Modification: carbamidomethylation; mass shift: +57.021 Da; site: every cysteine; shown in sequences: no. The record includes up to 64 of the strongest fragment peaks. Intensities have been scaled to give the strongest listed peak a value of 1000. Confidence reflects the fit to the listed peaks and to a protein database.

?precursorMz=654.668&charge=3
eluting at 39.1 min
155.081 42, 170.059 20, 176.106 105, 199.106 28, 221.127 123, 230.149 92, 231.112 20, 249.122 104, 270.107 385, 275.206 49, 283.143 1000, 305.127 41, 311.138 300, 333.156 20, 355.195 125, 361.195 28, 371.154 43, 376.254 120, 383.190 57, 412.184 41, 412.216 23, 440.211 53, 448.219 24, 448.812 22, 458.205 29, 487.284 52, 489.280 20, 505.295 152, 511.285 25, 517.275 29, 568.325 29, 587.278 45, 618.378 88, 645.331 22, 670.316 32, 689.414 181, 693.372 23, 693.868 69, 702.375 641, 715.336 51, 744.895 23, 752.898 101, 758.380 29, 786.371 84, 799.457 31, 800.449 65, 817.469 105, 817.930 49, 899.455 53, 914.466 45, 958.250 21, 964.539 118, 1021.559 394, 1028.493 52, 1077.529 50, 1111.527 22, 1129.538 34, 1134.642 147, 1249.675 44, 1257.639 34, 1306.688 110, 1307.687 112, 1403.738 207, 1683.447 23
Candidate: FYFTPGDLGFQAIETKK [0.99]
Explained intensity: 83%; Bond coverage: 14 of 16; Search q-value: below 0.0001; Protein's organism: Flavobacterium johnsoniae; Precursor neutral mass: 1960.982 Da; Order not shown by the fragments: F1-Y2
Explained peaks:
155.081,internal PG
199.106,internal TP
221.127,internal FT-CO
230.149,internal TK
231.112,internal FT-H2O
249.122,internal FT
270.107,internal PGD
275.206,y2
283.143,a2
311.138,b2
333.156,internal GFQ
371.154,internal TPGD
376.254,y3
383.190,internal PGDL
412.184,internal YFT
440.211,internal PGDLG
458.205,b3
487.284,y4-H2O
505.295,y4
511.285,y9^2
587.278,internal PGDLGF
618.378,y5
645.331,y12-NH3^2
689.414,y6
693.372,y13-H2O^2
693.868,y13-NH3^2
702.375,y13^2
752.898,y14^2
799.457,y7-H2O
800.449,y7-NH3
817.469,y7
964.539,y8
1021.559,y9
1134.642,y10
1249.675,y11
1306.688,y12
1307.687,y12 13C
1403.738,y13

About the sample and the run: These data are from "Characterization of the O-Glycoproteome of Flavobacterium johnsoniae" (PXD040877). Biological source: Flavobacterium johnsoniae UW101. For digestion, trypsin was used. Acquisition was done on Orbitrap Fusion Lumos.